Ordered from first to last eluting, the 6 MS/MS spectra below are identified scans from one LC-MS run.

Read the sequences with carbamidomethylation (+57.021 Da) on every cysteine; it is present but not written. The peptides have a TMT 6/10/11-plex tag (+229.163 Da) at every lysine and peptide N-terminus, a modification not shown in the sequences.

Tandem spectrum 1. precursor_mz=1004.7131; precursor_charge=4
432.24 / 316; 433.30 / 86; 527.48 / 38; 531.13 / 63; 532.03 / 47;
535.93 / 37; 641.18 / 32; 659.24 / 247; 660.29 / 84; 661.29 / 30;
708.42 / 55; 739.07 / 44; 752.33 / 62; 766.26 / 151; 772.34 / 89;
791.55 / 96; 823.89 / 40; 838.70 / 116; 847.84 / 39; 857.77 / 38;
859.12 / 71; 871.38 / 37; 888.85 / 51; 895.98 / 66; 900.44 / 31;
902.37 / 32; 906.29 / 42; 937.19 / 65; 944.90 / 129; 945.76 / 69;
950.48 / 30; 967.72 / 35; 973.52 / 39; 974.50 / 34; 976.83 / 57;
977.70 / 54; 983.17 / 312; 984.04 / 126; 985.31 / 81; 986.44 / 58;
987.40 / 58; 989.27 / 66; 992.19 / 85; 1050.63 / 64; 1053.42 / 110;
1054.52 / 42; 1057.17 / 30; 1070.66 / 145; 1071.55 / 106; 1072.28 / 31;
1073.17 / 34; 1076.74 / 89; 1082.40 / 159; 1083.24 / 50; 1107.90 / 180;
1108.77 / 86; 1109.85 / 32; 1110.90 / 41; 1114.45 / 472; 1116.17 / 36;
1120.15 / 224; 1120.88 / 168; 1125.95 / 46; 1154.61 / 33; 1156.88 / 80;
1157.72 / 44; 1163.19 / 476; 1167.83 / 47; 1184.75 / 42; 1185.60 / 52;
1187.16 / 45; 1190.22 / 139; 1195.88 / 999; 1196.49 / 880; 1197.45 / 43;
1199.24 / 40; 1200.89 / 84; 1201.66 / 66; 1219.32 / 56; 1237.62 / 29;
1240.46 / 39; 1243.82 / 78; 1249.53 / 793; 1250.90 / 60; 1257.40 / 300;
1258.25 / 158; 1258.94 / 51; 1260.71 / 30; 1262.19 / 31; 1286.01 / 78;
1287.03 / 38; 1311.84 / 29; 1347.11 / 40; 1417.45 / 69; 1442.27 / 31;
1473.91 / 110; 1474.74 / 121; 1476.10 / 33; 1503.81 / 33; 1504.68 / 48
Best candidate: LYDHLFMHEDPNEVEDWLGDM(ox)NPNSLQVCPR 0.99
Share of listed intensity explained: 38%
Ion assignments: 432.24 [y3] | 433.30 [y3 isotope] | 659.24 [y5] | 660.29 [y5 isotope] | 766.26 [b10++] | 772.34 [y6] | 838.70 [b18+++] | 944.90 [b21+++] | 973.52 [y8] | 983.17 [b22+++] | 1053.42 [b24+++ or y9-NH3] | 1070.66 [y9] | 1071.55 [y9 isotope] | 1082.40 [b25+++] | 1107.90 [b16++] | 1120.15 [b26+++] | 1184.75 [y10] | 1195.88 [b28+++] | 1200.89 [b17++] | 1257.40 [b18++] | 1473.91 [b22++] | 1503.81 [y13]

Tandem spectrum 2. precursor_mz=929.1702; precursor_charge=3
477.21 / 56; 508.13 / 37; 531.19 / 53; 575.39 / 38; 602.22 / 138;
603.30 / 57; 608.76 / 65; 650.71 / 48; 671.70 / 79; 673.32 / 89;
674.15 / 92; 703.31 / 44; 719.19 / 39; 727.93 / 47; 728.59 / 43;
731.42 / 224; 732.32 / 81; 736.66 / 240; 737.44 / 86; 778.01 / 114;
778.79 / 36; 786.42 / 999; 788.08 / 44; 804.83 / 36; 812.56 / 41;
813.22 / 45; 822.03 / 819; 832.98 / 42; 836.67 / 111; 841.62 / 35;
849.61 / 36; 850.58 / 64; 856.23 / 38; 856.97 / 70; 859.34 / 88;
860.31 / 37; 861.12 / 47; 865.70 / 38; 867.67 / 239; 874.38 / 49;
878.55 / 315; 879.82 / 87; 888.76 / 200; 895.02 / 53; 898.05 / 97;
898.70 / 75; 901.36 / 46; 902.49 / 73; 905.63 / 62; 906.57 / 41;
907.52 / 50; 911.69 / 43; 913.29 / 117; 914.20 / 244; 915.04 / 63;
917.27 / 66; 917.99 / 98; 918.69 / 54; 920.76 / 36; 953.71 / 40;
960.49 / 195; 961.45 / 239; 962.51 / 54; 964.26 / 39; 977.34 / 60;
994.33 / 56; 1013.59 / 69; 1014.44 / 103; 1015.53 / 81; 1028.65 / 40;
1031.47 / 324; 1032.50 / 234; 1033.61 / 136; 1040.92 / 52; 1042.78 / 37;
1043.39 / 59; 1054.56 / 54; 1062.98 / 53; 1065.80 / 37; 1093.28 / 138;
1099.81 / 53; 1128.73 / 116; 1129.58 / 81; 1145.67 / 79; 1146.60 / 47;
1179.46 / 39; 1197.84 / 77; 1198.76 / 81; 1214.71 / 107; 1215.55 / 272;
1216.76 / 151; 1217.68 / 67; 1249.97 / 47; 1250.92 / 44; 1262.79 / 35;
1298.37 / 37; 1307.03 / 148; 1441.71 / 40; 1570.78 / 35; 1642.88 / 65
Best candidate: TSIAALDNLSQQVAIATQENEALR 0.99
Share of listed intensity explained: 24%
Ion assignments: 531.19 [b3] | 602.22 [y5 or b4] | 673.32 [b5] | 731.42 [y6] | 732.32 [y6 isotope] | 736.66 [b12++] | 859.34 [y7] | 860.31 [y7 isotope] | 901.36 [b7] | 913.29 [b16++] | 960.49 [y8] | 1014.44 [y9-NH3] | 1031.47 [y9] | 1032.50 [y9 isotope] | 1128.73 [b9] | 1129.58 [b9 isotope] | 1215.55 [y11 or b10]

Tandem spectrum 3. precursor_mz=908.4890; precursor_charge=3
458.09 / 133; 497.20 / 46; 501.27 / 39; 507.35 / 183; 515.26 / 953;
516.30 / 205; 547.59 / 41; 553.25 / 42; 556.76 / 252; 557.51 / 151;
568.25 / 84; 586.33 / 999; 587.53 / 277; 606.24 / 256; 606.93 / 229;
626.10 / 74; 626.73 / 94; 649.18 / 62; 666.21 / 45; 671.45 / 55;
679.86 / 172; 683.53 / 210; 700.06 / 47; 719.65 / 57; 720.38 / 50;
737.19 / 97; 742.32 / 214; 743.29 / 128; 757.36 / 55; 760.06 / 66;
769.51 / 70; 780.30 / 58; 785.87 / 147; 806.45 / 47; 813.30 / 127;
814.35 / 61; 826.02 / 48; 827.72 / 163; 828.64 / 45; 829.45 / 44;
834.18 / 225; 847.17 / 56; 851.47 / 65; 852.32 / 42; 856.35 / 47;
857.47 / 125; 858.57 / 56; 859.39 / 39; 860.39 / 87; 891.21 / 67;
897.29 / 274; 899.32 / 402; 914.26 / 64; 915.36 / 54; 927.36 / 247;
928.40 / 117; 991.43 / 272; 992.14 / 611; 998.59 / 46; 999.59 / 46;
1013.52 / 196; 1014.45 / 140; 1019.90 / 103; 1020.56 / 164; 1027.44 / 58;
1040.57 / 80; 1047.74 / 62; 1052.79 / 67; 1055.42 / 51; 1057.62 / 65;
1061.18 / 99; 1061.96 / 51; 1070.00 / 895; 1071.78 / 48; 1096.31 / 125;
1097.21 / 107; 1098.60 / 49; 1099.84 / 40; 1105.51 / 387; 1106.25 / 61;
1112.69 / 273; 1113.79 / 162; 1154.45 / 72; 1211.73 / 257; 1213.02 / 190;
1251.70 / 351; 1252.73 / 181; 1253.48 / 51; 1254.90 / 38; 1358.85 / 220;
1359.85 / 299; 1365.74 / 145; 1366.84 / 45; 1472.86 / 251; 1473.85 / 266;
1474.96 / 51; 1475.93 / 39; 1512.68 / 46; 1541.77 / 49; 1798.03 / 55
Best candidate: AAELGWGVVVFNPNLNAGVAPGGER 0.99
Share of listed intensity explained: 60%
Ion assignments: 497.20 [y5-H2O] | 501.27 [b3] | 507.35 [b8++] | 515.26 [y5] | 516.30 [y5 isotope] | 568.25 [y6-H2O] | 586.33 [y6] | 587.53 [y6 isotope] | 626.73 [y13++] | 671.45 [b5] | 683.53 [y14++] | 737.19 [b12++] | 742.32 [y8] | 743.29 [y8 isotope] | 785.87 [b13++] | 806.45 [y16++] | 857.47 [b6] | 858.57 [b6 isotope] | 899.32 [b15++] | 927.36 [y10] | 928.40 [y10 isotope] | 991.43 [b17++] | 1013.52 [b8] | 1014.45 [b8 isotope] | 1040.57 [y11] | 1070.00 [b19++] | 1096.31 [b20-H2O++] | 1105.51 [b20++] | 1112.69 [b9] | 1113.79 [b9 isotope] | 1211.73 [b10] | 1251.70 [y13] | 1252.73 [y13 isotope] | 1358.85 [b11] | 1365.74 [y14] | 1366.84 [y14 isotope] | 1472.86 [b12] | 1473.85 [b12 isotope] | 1512.68 [y15]

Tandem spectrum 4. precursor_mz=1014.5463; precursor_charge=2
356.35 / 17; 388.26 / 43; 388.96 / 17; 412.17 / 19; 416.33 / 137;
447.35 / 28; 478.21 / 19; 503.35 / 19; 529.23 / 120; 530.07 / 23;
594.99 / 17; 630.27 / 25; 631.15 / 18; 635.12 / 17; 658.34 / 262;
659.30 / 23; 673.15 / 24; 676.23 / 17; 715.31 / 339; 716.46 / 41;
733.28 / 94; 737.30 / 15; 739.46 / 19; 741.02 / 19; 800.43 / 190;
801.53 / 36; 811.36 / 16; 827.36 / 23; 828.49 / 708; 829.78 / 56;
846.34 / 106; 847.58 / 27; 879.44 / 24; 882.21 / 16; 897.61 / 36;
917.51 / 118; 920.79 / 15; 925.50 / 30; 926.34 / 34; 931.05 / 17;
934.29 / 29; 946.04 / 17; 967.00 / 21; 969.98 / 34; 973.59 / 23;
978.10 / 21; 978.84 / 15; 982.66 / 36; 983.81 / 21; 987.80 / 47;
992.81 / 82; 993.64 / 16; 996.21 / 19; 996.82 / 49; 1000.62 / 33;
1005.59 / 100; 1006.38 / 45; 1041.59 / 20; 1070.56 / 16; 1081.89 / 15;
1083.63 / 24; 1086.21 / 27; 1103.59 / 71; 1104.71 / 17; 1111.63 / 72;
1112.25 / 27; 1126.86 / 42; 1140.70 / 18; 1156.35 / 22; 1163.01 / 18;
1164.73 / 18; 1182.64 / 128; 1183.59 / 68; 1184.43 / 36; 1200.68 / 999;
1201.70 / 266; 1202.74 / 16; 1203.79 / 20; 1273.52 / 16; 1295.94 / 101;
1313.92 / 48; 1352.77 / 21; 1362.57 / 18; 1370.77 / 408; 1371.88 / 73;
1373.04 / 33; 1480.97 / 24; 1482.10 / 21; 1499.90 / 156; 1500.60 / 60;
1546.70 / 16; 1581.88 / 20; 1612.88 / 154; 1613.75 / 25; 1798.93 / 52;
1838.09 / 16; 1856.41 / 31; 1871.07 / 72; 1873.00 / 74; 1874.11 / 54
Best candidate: WLEGLPWALGQTGQSR 0.99
Share of listed intensity explained: 72%
Ion assignments: 388.26 [a1] | 416.33 [b1] | 447.35 [y4] | 529.23 [b2] | 530.07 [b2 isotope] | 658.34 [b3 or y6-H2O] | 715.31 [b4] | 716.46 [b4 isotope] | 733.28 [y7] | 800.43 [a5] | 828.49 [b5] | 846.34 [y8] | 897.61 [a6] | 917.51 [y9] | 925.50 [b6] | 1005.59 [p-H2O++] | 1083.63 [a7] | 1103.59 [y10] | 1104.71 [y10 isotope] | 1111.63 [b7] | 1182.64 [b8] | 1200.68 [y11] | 1201.70 [y11 isotope] | 1295.94 [b9] | 1370.77 [y13] | 1371.88 [y13 isotope] | 1480.97 [b11] | 1482.10 [b11 isotope] | 1499.90 [y14] | 1581.88 [b12] | 1612.88 [y15] | 1613.75 [y15 isotope]

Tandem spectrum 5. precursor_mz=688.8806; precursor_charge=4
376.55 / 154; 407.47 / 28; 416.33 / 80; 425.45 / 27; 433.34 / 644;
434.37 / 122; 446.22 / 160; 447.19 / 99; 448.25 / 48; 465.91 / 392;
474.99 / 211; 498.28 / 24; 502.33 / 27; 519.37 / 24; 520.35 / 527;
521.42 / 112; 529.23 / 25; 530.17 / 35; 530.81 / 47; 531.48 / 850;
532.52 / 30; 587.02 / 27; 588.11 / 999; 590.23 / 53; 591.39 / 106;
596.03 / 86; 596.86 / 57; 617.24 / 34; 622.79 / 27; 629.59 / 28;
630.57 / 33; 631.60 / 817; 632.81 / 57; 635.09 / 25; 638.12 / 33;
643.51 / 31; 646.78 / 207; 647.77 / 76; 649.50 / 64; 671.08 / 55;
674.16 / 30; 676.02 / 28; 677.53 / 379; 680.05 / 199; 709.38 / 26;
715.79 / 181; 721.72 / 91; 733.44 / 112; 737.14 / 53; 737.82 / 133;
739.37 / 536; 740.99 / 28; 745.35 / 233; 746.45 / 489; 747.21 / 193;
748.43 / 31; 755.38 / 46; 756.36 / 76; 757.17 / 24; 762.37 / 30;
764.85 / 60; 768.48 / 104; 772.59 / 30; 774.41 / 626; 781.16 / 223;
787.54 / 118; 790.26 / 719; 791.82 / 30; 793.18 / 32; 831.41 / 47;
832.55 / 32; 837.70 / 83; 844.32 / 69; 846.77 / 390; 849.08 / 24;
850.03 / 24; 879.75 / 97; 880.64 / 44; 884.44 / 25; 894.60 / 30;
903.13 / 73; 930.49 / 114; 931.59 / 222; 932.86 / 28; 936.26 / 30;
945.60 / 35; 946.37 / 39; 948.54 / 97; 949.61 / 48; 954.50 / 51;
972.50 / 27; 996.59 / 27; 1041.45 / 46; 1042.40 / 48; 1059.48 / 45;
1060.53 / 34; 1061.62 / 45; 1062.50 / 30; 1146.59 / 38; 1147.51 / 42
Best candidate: VANTFSVLLSPTNLAMGESASGK 0.99
Share of listed intensity explained: 59%
Ion assignments: 376.55 [y1] | 416.33 [y2-NH3] | 433.34 [y2] | 434.37 [y2 isotope] | 474.99 [b7++] | 520.35 [y3] | 521.42 [y3 isotope] | 531.48 [b8++] | 588.11 [b9++] | 591.39 [y4] | 631.60 [b10++] | 680.05 [b11++] | 721.72 [b12-H2O++] | 745.35 [b5-NH3] | 746.45 [y13++] | 762.37 [b5] | 781.16 [y14-H2O++] | 787.54 [b13++] | 790.26 [y14++] | 837.70 [y15-H2O++] | 846.77 [y15++] | 879.75 [b15++] | 930.49 [b7-H2O] | 931.59 [b7-NH3] | 948.54 [b7] | 949.61 [b7 isotope] | 1061.62 [b8] | 1062.50 [b8 isotope]

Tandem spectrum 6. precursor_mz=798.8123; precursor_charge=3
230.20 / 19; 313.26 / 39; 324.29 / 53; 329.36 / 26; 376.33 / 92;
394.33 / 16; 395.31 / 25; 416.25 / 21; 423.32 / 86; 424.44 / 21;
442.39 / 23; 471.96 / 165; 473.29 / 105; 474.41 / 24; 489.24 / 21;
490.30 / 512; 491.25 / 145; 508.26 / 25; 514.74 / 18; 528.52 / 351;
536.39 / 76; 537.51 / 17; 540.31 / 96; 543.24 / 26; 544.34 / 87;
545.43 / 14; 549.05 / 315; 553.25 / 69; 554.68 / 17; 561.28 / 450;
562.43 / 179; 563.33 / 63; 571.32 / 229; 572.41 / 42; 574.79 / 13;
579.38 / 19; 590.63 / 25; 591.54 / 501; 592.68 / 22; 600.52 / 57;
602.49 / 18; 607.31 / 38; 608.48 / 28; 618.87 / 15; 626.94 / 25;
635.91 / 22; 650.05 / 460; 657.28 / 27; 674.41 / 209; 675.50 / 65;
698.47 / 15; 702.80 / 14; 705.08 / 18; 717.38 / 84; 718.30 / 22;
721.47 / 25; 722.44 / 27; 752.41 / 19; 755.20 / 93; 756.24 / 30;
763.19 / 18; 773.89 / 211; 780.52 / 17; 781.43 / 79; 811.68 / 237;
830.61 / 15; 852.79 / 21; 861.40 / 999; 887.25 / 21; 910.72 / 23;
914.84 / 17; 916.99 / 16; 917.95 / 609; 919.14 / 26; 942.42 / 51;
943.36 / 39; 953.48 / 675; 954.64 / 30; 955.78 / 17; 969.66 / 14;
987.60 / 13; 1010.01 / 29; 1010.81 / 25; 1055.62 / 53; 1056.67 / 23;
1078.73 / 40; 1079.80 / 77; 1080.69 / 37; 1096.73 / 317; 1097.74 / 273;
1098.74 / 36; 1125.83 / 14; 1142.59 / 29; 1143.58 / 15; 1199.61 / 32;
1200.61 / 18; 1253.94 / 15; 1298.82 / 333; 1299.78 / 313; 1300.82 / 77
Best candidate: VICDPQLSGVPLLVLANK 0.99
Share of listed intensity explained: 79%
Ion assignments: 329.36 [b1] | 376.33 [y1] | 442.39 [b2] | 471.96 [b6++] | 473.29 [y2-NH3] | 474.41 [y2-NH3 isotope] | 490.30 [y2] | 491.25 [y2 isotope] | 528.52 [b7++] | 544.34 [y3-NH3] | 545.43 [y3-NH3 isotope] | 549.05 [y8++] | 561.28 [y3] | 562.43 [y3 isotope] | 591.54 [b9-H2O++] | 600.52 [b9++] | 626.94 [y10++] | 650.05 [b10++] | 674.41 [y4] | 675.50 [y4 isotope] | 717.38 [b4] | 718.30 [b4 isotope] | 755.20 [b12++] | 811.68 [b13++] | 861.40 [b14++] | 917.95 [b15++] | 942.42 [b6] | 953.48 [b16++] | 1055.62 [b7] | 1056.67 [b7 isotope] | 1078.73 [y8-H2O] | 1079.80 [y8-NH3] | 1080.69 [y8-NH3 isotope] | 1096.73 [y8] | 1097.74 [y8 isotope] | 1142.59 [b8] | 1143.58 [b8 isotope] | 1199.61 [b9] | 1200.61 [b9 isotope] | 1298.82 [b10] | 1299.78 [b10 isotope]

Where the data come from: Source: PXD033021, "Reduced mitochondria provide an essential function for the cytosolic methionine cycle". The sample originates from Paratrimastix pyriformis. The protease used was trypsin. Mass spectrometer Orbitrap Fusion, fragmentation CID. Fragment masses are of low resolution, good to about 0.5 m/z.